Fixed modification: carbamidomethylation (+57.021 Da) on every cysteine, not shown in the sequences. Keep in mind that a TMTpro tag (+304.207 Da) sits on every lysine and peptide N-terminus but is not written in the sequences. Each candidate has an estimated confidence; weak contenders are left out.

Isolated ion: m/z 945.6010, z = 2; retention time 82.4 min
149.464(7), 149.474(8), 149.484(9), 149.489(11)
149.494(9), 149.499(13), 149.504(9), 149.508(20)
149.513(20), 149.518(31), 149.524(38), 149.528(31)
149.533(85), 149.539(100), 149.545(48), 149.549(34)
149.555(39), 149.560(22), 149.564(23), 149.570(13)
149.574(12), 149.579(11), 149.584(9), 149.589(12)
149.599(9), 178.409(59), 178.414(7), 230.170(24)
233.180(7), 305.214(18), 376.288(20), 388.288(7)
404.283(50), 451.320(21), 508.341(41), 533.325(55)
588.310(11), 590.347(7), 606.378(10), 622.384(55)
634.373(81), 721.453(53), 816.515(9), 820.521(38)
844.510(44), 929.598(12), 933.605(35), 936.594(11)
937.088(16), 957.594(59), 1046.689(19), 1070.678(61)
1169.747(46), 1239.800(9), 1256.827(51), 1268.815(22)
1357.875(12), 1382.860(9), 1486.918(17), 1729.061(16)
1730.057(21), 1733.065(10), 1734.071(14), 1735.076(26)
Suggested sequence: VETPLLLVVNGK [0.99]
Modifications: only the fixed ones | Formula: C75[13C]14H154N16[15N]4O23 | Monoisotopic mass: 1889.1847 Da | Precursor error: +1.5 ppm | Bond coverage: 10 of 11 | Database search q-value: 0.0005 | Protein: Tetratricopeptide repeat protein 5 (TTC5, Q8N0Z6) | Residues: 410-421 | Organism: Homo sapiens | Precursor neutral mass: 1889.187 Da | Order not shown by the fragments: P4-L5
Fragment matches:
149.464(7) unassigned, 149.474(8) unassigned, 149.484(9) unassigned, 149.489(11) unassigned
149.494(9) unassigned, 149.499(13) unassigned, 149.504(9) unassigned, 149.508(20) unassigned
149.513(20) unassigned, 149.518(31) unassigned, 149.524(38) unassigned, 149.528(31) unassigned
149.533(85) unassigned, 149.539(100) unassigned, 149.545(48) unassigned, 149.549(34) unassigned
149.555(39) unassigned, 149.560(22) unassigned, 149.564(23) unassigned, 149.570(13) unassigned
149.574(12) unassigned, 149.579(11) unassigned, 149.584(9) unassigned, 149.589(12) unassigned
149.599(9) unassigned, 178.409(59) unassigned, 178.414(7) unassigned, 230.170(24) unassigned
233.180(7) unassigned, 305.214(18) tag ion, 376.288(20) a1, 388.288(7) unassigned
404.283(50) b1, 451.320(21) y1, 508.341(41) y2, 533.325(55) b2
588.310(11) unassigned, 590.347(7) unassigned, 606.378(10) a3, 622.384(55) y3
634.373(81) b3, 721.453(53) y4, 816.515(9) a5, 820.521(38) y5
844.510(44) b5, 929.598(12) a6, 933.605(35) y6, 936.594(11) parent-H2O++
937.088(16) parent-NH3++, 957.594(59) b6, 1046.689(19) y7, 1070.678(61) b7
1169.747(46) b8, 1239.800(9) y9-NH3, 1256.827(51) y9, 1268.815(22) b9
1357.875(12) y10, 1382.860(9) b10, 1486.918(17) y11, 1729.061(16) unassigned
1730.057(21) unassigned, 1733.065(10) unassigned, 1734.071(14) unassigned, 1735.076(26) unassigned

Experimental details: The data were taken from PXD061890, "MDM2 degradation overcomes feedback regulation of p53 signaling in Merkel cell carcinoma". Biological source: Homo sapiens. The digestion used trypsin. Precursors were fragmented using HCD; instrument: Orbitrap Fusion Lumos.